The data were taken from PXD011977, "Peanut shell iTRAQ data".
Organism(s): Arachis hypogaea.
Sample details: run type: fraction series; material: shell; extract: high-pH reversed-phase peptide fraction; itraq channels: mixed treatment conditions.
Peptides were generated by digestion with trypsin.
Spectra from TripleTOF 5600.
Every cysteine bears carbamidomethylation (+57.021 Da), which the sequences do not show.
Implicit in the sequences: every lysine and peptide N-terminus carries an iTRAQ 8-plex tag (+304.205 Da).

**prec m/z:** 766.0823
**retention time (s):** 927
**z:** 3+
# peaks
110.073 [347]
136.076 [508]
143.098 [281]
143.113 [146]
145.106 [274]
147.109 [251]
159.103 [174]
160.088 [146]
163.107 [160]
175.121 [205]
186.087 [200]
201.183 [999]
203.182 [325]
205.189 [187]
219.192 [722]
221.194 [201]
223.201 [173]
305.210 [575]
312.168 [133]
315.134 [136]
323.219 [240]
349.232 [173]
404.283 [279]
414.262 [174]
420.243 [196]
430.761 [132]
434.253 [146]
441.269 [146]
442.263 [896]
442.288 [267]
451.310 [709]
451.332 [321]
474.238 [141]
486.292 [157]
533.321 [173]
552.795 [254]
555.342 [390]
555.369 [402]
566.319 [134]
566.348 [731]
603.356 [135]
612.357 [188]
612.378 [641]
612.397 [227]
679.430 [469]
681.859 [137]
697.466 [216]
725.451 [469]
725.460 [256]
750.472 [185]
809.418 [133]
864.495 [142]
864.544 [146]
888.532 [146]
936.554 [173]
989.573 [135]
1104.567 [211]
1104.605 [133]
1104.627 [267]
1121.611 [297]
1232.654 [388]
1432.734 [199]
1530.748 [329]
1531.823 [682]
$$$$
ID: HLGIYTDQEANAIDK [99%]
PTMs: only the fixed ones
Formula: C87[13C]14H162N26[15N]2O32
Calculated monoisotopic mass: 2295.2320 Da
Error: -3.0 ppm
Matched intensity: 36%
Cleavages seen: 12 of 14
Residues whose order the peaks leave open: L2-G3, E9-A10
Assigned peaks: imm(H) at 110.073, imm(Y) at 136.076, b1 at 442.263, y1 at 451.310, b6-H2O 2+ at 486.292, b7 2+ at 552.795, y2 at 566.348, b3 at 612.378, y3 at 679.430, a4 at 697.466, b4 at 725.460, y4 at 750.472, b12 2+ at 809.418, y5 at 864.495, b5 at 888.532, b6 at 989.573, b7 at 1104.605, b8 at 1232.654, b10 at 1432.734